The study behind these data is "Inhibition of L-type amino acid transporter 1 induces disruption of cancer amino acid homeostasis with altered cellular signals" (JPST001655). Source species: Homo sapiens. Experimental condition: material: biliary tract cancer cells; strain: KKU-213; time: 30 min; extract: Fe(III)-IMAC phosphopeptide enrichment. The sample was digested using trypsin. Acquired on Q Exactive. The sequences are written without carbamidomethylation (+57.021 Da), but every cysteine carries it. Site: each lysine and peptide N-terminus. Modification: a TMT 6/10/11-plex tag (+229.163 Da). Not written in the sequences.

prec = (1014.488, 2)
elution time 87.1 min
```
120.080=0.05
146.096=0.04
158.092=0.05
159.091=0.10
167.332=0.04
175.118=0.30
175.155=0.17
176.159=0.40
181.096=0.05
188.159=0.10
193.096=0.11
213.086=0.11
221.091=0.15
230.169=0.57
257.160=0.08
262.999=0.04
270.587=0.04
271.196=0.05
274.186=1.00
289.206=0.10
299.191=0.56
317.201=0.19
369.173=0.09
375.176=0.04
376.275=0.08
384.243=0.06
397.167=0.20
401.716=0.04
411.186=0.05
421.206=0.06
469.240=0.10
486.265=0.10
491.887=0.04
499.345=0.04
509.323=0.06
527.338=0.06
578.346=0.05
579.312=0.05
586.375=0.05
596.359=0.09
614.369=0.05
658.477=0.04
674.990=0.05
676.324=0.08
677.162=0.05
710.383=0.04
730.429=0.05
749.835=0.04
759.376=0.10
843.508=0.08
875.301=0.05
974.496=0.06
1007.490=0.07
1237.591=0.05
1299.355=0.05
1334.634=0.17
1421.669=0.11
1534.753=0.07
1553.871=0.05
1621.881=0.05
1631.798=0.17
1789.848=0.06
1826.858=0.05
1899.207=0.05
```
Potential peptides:
- S[Phospho]PLSPTETFSWPDVR 0.99
PTMs: phosphorylation on S1
Elemental formula: C86[13C]4H136N20[15N]O30P
Explained intensity: 52%
Protein: Pleckstrin homology domain-containing family G member 3 (PLEKHG3, A1L390)
Residues: 1037-1051
Organism: Homo sapiens
Labelled peaks: imm F at 120.080; y1-NH3 at 158.092; imm W at 159.091; y1 at 175.118; PD internal at 213.086; intact tag at 230.169; y2-NH3 at 257.160; y2 at 274.186; a1 at 369.173; b1 at 397.167; y4-NH3 at 469.240; y4 at 486.265; b3-H3PO4 at 509.323; a3 at 579.312; b4-H3PO4 at 596.359; b4-H2O at 676.324; y6 at 759.376; y8 at 1007.490; y10 at 1237.591; y11 at 1334.634; y12 at 1421.669; y13 at 1534.753; y14 at 1631.798